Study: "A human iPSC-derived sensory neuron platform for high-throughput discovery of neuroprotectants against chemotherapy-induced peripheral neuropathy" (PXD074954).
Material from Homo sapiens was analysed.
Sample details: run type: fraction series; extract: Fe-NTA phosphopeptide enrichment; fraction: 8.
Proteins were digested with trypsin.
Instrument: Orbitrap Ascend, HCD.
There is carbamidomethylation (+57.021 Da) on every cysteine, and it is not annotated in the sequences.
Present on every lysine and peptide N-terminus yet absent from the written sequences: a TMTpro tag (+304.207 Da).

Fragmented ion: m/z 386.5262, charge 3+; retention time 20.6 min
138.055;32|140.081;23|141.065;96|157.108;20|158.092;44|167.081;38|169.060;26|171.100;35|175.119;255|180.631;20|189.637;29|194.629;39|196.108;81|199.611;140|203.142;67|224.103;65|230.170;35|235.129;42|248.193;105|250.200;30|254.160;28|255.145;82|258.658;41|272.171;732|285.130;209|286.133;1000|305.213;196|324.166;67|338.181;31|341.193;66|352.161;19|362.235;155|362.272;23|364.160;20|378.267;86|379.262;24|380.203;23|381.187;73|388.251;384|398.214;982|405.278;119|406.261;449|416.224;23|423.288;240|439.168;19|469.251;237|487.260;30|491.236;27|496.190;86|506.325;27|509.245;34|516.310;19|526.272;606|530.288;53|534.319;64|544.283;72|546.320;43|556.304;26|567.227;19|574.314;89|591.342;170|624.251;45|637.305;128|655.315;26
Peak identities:
175.119,y1 +R
272.171,y2 +P
439.168,y3 +S(+79.97)
496.190,y4 +G
567.227,y5 +A
624.251,y6 +G
406.261,b1 +T
534.319,b2 +Q
591.342,b3 +G
157.108,y1-H2O
158.092,y1-NH3
254.160,y2-H2O
255.145,y2-NH3
341.193,y3-H3PO4
171.100,y3-H3PO4^2
398.214,y4-H3PO4
199.611,y4-H3PO4^2
469.251,y5-H3PO4
235.129,y5-H3PO4^2
526.272,y6-H3PO4
516.310,b2-H2O
574.314,b3-NH3
378.267,a1
506.325,a2
305.213,intact tag
Plausible peptides:
- TQGAGS(+79.97)PR | 0.99
Monoisotopic mass: 1156.5562 Da
Error: +0.5 ppm
Bonds covered: 7 of 7
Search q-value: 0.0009
From protein: Dystrobrevin alpha (DTNA, Q9Y4J8)
Protein's organism: Homo sapiens